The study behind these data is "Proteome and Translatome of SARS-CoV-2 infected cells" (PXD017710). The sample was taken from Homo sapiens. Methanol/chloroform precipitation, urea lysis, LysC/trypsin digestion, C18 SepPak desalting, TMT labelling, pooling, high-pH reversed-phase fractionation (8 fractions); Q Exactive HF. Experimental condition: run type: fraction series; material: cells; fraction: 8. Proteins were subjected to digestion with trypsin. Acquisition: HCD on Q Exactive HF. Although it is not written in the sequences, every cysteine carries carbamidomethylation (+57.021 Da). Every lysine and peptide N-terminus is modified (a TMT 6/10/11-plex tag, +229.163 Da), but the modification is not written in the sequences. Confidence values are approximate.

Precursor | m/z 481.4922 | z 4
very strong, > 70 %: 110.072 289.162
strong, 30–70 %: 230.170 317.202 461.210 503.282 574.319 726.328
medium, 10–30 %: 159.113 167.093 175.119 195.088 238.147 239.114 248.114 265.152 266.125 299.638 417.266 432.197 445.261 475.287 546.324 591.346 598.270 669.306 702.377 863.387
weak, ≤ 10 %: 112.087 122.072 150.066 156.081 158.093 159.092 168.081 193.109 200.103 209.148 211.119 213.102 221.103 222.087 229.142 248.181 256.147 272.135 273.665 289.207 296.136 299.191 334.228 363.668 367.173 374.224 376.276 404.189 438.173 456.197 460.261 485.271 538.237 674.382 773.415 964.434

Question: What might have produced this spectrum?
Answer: SWAQASVTHGAHGDGGR [99%]

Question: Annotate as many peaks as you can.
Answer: 110.072 H immonium | 112.087 R-NH3 immonium | 158.093 y1-NH3 | 159.092 W immonium | 167.093 internal HG-CO | 175.119 y1 | 195.088 internal HG | 200.103 internal AQ | 211.119 internal TH-CO | 221.103 internal TH-H2O | 230.170 whole tag | 239.114 internal TH | 266.125 internal HGA | 272.135 y3-NH3 | 289.162 y3 | 289.207 a1 | 296.136 internal THG | 299.638 y6²⁺ | 317.202 b1 | 363.668 y8²⁺ | 367.173 internal THGA | 404.189 y4 | 432.197 y9²⁺ | 461.210 y5 | 475.287 a2 | 485.271 b2-H2O | 503.282 b2 | 546.324 a3 | 574.319 b3 | 598.270 y6 | 669.306 y7 | 674.382 a4 | 702.377 b4 | 726.328 y8 | 773.415 b5 | 863.387 y9 | 964.434 y10

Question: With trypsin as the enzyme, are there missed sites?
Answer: No site was missed.